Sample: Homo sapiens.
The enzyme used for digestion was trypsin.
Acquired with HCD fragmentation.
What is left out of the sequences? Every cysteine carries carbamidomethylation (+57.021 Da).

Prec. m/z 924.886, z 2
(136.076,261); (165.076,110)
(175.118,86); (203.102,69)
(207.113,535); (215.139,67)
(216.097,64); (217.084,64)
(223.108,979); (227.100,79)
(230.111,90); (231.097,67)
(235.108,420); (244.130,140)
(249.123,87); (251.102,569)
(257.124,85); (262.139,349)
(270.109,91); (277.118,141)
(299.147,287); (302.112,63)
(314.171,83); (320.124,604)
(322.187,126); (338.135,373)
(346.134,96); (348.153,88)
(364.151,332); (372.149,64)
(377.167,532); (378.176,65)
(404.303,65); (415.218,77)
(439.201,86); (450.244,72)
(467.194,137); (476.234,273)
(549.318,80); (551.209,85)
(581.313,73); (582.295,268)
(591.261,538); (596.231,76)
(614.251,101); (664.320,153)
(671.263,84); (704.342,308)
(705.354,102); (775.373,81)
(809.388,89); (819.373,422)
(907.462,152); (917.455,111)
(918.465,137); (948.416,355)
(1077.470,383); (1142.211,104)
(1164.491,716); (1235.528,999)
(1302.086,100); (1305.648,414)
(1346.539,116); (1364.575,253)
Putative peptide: SYSFEASEEDLDVDDK, high, 99%
Modified residues: none | Calculated monoisotopic mass: 1847.7585 Da | Organism: Homo sapiens | Order not fixed by the main ion series: S1-Y2, D15-K16
Matched peaks:
(136.076,261) <immonium Y>; (165.076,110) <unassigned>
(175.118,86) <unassigned>; (203.102,69) <unassigned>
(207.113,535) <int(SF-CO)>; (215.139,67) <unassigned>
(216.097,64) <unassigned>; (217.084,64) <int(SE)>
(223.108,979) <a2>; (227.100,79) <unassigned>
(230.111,90) <unassigned>; (231.097,67) <unassigned>
(235.108,420) <int(SF)>; (244.130,140) <y2-H2O>
(249.123,87) <int(FE-CO)>; (251.102,569) <b2>
(257.124,85) <unassigned>; (262.139,349) <y2>
(270.109,91) <unassigned>; (277.118,141) <int(FE)>
(299.147,287) <unassigned>; (302.112,63) <unassigned>
(314.171,83) <unassigned>; (320.124,604) <b3-H2O>
(322.187,126) <unassigned>; (338.135,373) <b3>
(346.134,96) <unassigned>; (348.153,88) <int(FEA)>
(364.151,332) <int(SFE)>; (372.149,64) <unassigned>
(377.167,532) <y3>; (378.176,65) <unassigned>
(404.303,65) <unassigned>; (415.218,77) <unassigned>
(439.201,86) <unassigned>; (450.244,72) <unassigned>
(467.194,137) <b4-H2O>; (476.234,273) <y4>
(549.318,80) <unassigned>; (551.209,85) <unassigned>
(581.313,73) <unassigned>; (582.295,268) <unassigned>
(591.261,538) <y5>; (596.231,76) <b5-H2O>
(614.251,101) <b5>; (664.320,153) <unassigned>
(671.263,84) <unassigned>; (704.342,308) <y6>
(705.354,102) <unassigned>; (775.373,81) <unassigned>
(809.388,89) <unassigned>; (819.373,422) <y7>
(907.462,152) <unassigned>; (917.455,111) <unassigned>
(918.465,137) <unassigned>; (948.416,355) <y8>
(1077.470,383) <y9>; (1142.211,104) <unassigned>
(1164.491,716) <y10>; (1235.528,999) <y11>
(1302.086,100) <unassigned>; (1305.648,414) <unassigned>
(1346.539,116) <unassigned>; (1364.575,253) <y12>